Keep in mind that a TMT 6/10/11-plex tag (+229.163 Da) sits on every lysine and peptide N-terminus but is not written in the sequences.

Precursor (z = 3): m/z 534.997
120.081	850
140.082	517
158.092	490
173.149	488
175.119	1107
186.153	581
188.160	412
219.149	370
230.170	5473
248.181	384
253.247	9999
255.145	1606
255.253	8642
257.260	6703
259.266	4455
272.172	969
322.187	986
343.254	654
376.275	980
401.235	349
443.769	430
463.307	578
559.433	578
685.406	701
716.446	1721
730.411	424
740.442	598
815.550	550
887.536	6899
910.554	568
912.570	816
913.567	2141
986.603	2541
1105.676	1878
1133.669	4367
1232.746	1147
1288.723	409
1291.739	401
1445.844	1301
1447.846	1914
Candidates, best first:
1. KQGDVFVVPR: high
Modifications: only the fixed ones
Chemical formula: C68[13C]8H125N17[15N]2O18
Monoisotopic mass: 1601.9659 Da
From protein: Cupin type-1 domain-containing protein (KIW84_024656, A0A9D5BCZ9)
Protein positions: 331-340
Protein's organism: Pisum sativum
Specificity: one end was not made by the enzyme
Peaks accounted for:
* 175.119 = y1
* 272.172 = y2
* 716.446 = y6
* 887.536 = b4
* 986.603 = b5
* 1133.669 = b6
* 1232.746 = b7
* 158.092 = y1-NH3
* 255.145 = y2-NH3
* 559.433 = a1
* 1105.676 = a6
* 120.081 = imm(F)
* 230.170 = intact tag

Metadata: This sample is of Lathyrus oleraceus subsp. oleraceus origin. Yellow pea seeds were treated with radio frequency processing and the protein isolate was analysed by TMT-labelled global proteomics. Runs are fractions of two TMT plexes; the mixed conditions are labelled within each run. Recorded for this sample: material: seed protein isolate. Cleavage enzyme: trypsin. Instrument | Q Exactive.